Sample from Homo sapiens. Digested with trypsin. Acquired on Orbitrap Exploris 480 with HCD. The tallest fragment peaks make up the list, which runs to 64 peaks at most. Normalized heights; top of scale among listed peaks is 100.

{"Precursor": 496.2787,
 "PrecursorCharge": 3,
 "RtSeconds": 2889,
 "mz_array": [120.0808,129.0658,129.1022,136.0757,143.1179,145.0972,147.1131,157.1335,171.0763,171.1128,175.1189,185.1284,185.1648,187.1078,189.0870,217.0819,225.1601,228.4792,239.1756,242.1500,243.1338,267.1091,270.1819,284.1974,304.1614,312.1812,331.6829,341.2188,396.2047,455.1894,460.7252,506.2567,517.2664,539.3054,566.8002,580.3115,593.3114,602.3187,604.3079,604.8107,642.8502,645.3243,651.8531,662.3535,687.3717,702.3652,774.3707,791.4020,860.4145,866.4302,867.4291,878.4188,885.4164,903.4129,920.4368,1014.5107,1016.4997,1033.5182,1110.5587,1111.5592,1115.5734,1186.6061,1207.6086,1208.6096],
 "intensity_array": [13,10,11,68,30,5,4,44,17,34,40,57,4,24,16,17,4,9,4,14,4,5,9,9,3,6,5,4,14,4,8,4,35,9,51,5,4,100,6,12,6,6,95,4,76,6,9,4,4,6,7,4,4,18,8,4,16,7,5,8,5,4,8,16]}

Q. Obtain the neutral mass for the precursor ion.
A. The calculation (m/z − 1.00728) × 3 returns 1485.814 Da.

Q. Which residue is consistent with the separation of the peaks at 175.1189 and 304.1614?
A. Gap: 129.0425 | Match: glutamate (E) | Residue mass: 129.0426

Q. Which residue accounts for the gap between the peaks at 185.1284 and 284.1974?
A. The residue mass of valine (V) is 99.0684, which matches the gap of 99.0690.

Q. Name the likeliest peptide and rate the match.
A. IAVAVLEETTRER
Estimated confidence: very high
Competing matches: none

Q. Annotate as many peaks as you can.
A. y(1) at 175.1189, y(2) at 304.1614, y(5) at 662.3535, y(5)(2+) at 331.6829, y(6) at 791.4020, y(6)(2+) at 396.2047, y(7) at 920.4368, y(7)(2+) at 460.7252, y(8) at 1033.5182, y(8)(2+) at 517.2664, y(9)(2+) at 566.8002, y(10)(2+) at 602.3187, y(11)(2+) at 651.8531, y(12)(2+) at 687.3717, b(2) at 185.1284, b(3) at 284.1974, y(5)-NH3 at 645.3243, y(6)-NH3 at 774.3707, y(7)-NH3 at 903.4129, y(8)-NH3 at 1016.4997, y(9)-NH3 at 1115.5734, y(10)-NH3 at 1186.6061, y(10)-H2O(2+) at 593.3114, y(11)-H2O(2+) at 642.8502, a(2) at 157.1335, int. AV-CO at 143.1179, int. AV at 171.1128, int. AVA at 242.1500, int. LE at 243.1338, int. VAV at 270.1819, int. AVAV at 341.2188

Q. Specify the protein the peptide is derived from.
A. RANBP2-like and GRIP domain-containing protein 1 (RGPD1, P0DJD0), residues 1476 to 1488; the same sequence is also encoded elsewhere (other genes: 4).

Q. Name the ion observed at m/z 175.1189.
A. m/z: 175.1189 | Ion: y(1) | Description: the last residue (R), charge 1+

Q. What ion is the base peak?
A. m/z 602.3187 is labelled y(10)(2+), which refers to the last 10 residues (AVLEETTRER), charge 2+.